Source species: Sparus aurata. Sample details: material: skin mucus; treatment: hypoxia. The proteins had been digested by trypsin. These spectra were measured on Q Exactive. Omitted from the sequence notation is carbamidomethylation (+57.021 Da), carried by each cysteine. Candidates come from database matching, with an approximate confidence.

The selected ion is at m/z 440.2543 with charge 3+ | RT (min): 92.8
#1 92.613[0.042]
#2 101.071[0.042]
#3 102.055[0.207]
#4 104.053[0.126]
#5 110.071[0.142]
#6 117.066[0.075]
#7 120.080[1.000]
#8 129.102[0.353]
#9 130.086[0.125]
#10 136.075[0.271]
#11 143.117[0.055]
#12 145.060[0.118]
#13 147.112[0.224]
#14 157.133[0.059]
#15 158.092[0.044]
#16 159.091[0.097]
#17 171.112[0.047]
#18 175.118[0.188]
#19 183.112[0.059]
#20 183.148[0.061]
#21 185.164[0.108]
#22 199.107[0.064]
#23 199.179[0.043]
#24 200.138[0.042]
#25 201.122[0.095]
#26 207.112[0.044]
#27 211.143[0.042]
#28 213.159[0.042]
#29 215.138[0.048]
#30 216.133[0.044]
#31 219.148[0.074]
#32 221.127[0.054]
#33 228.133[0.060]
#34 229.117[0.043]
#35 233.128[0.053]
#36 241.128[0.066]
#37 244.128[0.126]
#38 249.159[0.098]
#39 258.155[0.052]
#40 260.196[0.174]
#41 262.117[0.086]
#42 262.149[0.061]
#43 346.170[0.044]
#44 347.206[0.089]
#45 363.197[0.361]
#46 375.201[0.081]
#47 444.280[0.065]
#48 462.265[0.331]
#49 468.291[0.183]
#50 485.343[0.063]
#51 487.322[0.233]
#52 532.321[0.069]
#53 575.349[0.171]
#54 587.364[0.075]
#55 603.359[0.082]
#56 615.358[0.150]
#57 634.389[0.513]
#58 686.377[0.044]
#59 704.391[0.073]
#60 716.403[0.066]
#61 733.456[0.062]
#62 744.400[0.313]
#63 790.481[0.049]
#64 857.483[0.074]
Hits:
1. TRPLFELVTSR	99%
Modified residues: none; Theoretical neutral mass: 1317.7405 Da; Mass error: +0.4 ppm; Cleavages seen: 8 of 10; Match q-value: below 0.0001; Protein match: Complement component C8 beta chain (C8B, A0A671W8S1); Species: Sparus aurata; Neutral mass: 1317.741 Da
What each peak is:
| m/z | ion |
|---|---|
| 102.06 | immonium E |
| 120.08 | immonium F |
| 158.09 | y1-NH3 |
| 175.12 | y1 |
| 241.13 | b2-NH3 |
| 258.16 | b2 |
| 262.15 | y2 |
| 346.17 | y3-NH3 |
| 363.20 | y3 |
| 462.27 | y4 |
| 468.29 | b4 |
| 575.35 | y5 |
| 587.36 | a5 |
| 615.36 | b5 |
| 686.38 | y6-H2O |
| 704.39 | y6 |
| 716.40 | a6 |
| 744.40 | b6 |
| 857.48 | b7 |